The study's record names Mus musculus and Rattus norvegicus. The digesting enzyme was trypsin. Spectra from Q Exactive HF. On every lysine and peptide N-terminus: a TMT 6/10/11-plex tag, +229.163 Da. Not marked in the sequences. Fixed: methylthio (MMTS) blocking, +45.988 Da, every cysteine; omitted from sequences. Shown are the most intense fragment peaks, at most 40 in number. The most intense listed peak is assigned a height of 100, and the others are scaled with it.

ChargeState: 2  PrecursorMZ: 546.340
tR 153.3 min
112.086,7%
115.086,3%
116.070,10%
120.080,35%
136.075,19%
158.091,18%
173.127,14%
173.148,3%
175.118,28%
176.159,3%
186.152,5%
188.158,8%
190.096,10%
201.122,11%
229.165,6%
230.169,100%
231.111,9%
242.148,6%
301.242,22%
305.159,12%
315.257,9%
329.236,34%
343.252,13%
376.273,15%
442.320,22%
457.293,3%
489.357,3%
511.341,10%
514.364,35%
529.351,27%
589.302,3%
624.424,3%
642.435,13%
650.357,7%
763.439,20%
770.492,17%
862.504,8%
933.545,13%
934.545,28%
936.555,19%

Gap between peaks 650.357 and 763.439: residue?
The residue matching the gap of 113.082 is leucine or isoleucine (L/I), residue mass 113.084.

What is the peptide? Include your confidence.
VLSLQFR (0.99)

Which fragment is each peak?
y1 = 175.118 | y5 = 650.357 | y6 = 763.439 | b1 = 329.236 | b2 = 442.320 | b3 = 529.351 | b4 = 642.435 | b5 = 770.492 | y1-NH3 = 158.091 | y2-NH3 = 305.159 | b3-H2O = 511.341 | b4-H2O = 624.424 | a1 = 301.242 | int(LS-CO) = 173.127 | int(LS) = 201.122 | int(LQ) = 242.148 | immonium R-NH3 = 112.086 | immonium F = 120.080 | whole tag = 230.169

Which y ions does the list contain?
y1, y5 and y6.